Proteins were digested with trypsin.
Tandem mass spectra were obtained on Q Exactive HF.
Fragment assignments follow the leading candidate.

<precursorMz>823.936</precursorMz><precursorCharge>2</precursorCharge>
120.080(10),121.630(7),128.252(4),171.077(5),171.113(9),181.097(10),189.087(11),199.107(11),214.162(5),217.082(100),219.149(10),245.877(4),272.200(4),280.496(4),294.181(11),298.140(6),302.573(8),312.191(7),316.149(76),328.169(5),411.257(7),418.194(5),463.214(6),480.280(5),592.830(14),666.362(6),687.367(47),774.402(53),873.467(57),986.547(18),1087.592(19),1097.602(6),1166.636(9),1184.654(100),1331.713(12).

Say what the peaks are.
687.367 y6, 986.547 y9 +IVS, 1087.592 y10 +T, 1184.654 y11 +P, 592.830 y11^2, 1331.713 y12 +F, 666.362 y12^2, 217.082 b2 +SE, 316.149 b3 +V, 463.214 b4 +F, 774.402 b7 +PTI, 873.467 b8 +V, 1166.636 y11-H2O, 298.140 b3-H2O, 189.087 a2, 171.113 int(PT-CO), 181.097 int(PT-H2O), 199.107 int(PT), 294.181 int(PTI-H2O), 312.191 int(PTI), 411.257 int(PTIV), 120.080 immonium F

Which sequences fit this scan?
SEVFPTIVSPSDQLK - almost certain, 99%